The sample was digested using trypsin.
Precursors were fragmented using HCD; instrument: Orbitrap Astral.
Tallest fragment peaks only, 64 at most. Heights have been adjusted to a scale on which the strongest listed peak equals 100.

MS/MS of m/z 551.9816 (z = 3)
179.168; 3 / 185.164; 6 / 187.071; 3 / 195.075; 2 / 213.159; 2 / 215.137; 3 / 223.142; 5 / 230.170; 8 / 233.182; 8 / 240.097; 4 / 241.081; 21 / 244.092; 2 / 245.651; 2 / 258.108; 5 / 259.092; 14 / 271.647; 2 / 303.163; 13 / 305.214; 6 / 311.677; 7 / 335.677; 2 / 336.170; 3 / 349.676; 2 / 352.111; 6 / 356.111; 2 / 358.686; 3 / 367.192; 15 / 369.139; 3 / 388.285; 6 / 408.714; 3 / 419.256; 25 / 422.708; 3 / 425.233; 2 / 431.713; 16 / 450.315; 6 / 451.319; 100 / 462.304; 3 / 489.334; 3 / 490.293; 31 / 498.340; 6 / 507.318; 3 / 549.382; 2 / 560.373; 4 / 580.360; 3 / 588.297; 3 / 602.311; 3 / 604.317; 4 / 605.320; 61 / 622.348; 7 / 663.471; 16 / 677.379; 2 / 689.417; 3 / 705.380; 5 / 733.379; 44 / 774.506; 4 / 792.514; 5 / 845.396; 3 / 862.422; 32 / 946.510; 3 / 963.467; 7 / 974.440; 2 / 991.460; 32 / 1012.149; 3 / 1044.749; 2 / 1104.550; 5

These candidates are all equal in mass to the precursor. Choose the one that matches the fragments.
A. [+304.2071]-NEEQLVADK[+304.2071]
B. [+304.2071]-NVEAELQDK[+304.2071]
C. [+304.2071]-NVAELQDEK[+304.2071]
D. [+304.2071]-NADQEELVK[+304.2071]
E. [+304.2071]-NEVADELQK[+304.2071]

D

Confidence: 0.99
Matched peaks:
m/z 185.164: internal LV-CO
m/z 187.071: internal AD
m/z 213.159: internal LV
m/z 240.097: internal QE-H2O
m/z 241.081: internal EE-H2O
m/z 244.092: internal DQ
m/z 258.108: internal QE
m/z 259.092: internal EE
m/z 305.214: whole tag
m/z 419.256: b1
m/z 451.319: y1
m/z 490.293: b2
m/z 588.297: b3-NH3
m/z 605.320: b3
m/z 663.471: y3
m/z 705.380: a4
m/z 733.379: b4
m/z 774.506: y4-H2O
m/z 792.514: y4
m/z 845.396: b5-NH3
m/z 862.422: b5
m/z 963.467: a6
m/z 974.440: b6-NH3
m/z 991.460: b6
m/z 1104.550: b7